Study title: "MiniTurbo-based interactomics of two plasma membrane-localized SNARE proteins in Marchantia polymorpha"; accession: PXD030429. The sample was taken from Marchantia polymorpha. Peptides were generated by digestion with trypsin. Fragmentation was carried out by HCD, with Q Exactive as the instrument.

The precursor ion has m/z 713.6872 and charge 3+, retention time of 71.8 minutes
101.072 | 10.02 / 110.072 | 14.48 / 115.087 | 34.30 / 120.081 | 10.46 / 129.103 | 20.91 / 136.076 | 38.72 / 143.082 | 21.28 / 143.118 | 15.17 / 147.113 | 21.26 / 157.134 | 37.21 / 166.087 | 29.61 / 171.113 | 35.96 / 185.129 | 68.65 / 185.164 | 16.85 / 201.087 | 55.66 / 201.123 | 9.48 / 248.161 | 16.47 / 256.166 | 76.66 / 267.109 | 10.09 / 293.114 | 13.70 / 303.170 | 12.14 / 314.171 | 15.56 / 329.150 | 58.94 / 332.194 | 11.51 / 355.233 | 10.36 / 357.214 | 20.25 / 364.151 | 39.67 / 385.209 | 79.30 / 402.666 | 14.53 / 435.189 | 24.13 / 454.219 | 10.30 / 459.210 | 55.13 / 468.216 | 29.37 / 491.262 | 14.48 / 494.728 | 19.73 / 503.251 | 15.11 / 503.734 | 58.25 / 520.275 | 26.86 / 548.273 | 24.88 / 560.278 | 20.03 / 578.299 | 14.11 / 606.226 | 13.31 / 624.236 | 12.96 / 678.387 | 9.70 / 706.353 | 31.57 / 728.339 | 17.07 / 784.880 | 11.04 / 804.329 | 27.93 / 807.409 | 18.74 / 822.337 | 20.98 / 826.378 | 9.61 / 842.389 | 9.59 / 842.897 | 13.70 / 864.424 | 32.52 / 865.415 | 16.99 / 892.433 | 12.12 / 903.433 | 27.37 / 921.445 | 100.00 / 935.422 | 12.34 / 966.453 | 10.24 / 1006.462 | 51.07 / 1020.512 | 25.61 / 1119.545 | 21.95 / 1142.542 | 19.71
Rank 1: EHAGNDPTIALVGGTGASGWTK
Probability correct: 0.99
Lower-ranked matches: none
Molecular formula: C92H143N27O32
Calculated monoisotopic mass: 2138.0392 Da
Precursor mass error: +0.2 ppm
Share of listed intensity explained: 48%
Bonds covered: 13 of 21
Peak annotations: {"147.113": "y1", "248.161": "y2", "491.262": "y4", "578.299": "y5", "706.353": "y7", "864.424": "y9", "921.445": "y10", "1020.512": "y11", "267.109": "b2", "624.236": "b6", "822.337": "b8", "935.422": "b9", "468.216": "b9(2+)", "1006.462": "b10", "503.734": "b10(2+)", "1119.545": "b11", "560.278": "b11(2+)", "129.103": "y1-18", "903.433": "y10-18", "606.226": "b6-18", "804.329": "b8-18", "402.666": "b8-18(2+)", "459.210": "b9-18(2+)", "494.728": "b10-18(2+)", "157.134": "int. IA-28", "185.129": "int. IA", "110.072": "imm. H"}